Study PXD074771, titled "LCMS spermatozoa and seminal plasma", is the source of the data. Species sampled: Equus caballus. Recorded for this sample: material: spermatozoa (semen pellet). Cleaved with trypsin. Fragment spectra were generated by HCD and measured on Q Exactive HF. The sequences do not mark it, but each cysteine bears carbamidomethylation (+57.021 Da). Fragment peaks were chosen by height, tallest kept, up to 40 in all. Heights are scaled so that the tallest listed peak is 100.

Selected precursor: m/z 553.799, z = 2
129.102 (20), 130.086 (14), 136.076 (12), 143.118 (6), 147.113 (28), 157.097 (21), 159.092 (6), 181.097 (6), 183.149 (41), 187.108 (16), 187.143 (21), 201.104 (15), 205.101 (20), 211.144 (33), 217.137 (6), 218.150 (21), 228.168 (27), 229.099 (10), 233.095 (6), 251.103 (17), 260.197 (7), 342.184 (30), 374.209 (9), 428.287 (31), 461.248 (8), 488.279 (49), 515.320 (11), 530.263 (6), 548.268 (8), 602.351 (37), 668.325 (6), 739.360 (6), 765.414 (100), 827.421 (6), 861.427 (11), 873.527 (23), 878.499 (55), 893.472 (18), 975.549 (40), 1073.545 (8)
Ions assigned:
147.113 y1
218.150 y2
428.287 y4
515.320 y5
602.351 y6
765.414 y7
878.499 y8
975.549 y9
488.279 y9++
229.099 b2
342.184 b3
129.102 y1-H2O
130.086 y1-NH3
374.209 y7-H2O++
201.104 a2
183.149 PL-CO internal
211.144 PL internal
251.103 YS internal
548.268 PLYSS internal
136.076 immonium Y
Match: MPLYSSPIAK
Match probability: 99%
PTMs: none | Molecular formula: C51H83N11O14S | Calculated monoisotopic mass: 1105.5842 Da | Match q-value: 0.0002 | Source protein: Hormone-sensitive lipase (LIPE, A0A5F5PSX1) | Protein positions: 975-984 | Organism: Equus caballus | Precursor neutral mass: 1105.583 Da